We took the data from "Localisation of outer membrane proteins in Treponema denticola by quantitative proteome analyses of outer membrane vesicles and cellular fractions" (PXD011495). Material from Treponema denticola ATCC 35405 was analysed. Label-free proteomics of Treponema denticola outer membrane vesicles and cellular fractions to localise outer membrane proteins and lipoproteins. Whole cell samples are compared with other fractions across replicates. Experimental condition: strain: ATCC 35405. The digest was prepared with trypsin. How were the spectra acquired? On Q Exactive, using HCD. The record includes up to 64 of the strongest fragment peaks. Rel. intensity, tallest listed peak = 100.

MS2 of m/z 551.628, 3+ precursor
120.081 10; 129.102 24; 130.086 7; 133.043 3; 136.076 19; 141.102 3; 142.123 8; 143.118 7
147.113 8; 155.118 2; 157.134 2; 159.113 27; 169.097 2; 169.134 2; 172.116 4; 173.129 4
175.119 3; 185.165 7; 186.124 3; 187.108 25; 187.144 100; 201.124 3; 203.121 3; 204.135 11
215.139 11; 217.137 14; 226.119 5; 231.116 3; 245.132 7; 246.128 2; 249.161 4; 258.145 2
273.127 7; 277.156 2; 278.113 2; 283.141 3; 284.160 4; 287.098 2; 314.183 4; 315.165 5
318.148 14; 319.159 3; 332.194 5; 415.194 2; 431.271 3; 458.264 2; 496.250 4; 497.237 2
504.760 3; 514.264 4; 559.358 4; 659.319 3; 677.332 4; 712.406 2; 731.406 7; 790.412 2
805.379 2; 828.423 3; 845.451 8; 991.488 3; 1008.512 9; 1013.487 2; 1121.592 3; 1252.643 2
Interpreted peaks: 129.102 (y1-H2O), 130.086 (y1-NH3), 136.076 (Y immonium), 147.113 (y1), 173.129 (int(IS-CO)), 186.124 (y2-H2O), 187.108 (y2-NH3), 187.144 (a2), 201.124 (int(IS)), 203.121 (int(VM-CO)), 204.135 (y2), 215.139 (b2), 217.137 (int(ML-CO)), 231.116 (int(VM)), 245.132 (int(ML)), 249.161 (int(LY-CO)), 277.156 (int(LY)), 278.113 (int(YN)), 284.160 (b3-H2O), 287.098 (int(NGD)), 314.183 (y3-H2O), 315.165 (y3-NH3), 318.148 (int(SVM)), 332.194 (y3), 415.194 (int(NGDK)), 496.250 (y9-NH3++), 504.760 (y9++), 559.358 (y5), 731.406 (y7), 790.412 (b7-H2O), 828.423 (y8-NH3), 845.451 (y8), 991.488 (y9-NH3), 1008.512 (y9), 1121.592 (y10), 1252.643 (y11)
Sequence: TISVMLYNGDKVQGK [high, 99%]
Formula: C72H121N19O23S
Calculated mass: 1651.8603 Da
Bonds covered: 10 of 14
Protein match: Trypsin domain/PDZ domain protein (TDE_2300, Q73KB9)
Location: 145-159
Precursor neutral mass: 1651.862 Da
Residues whose order the peaks leave open: T1-I2, S3-V4, G9-D10, K11-V12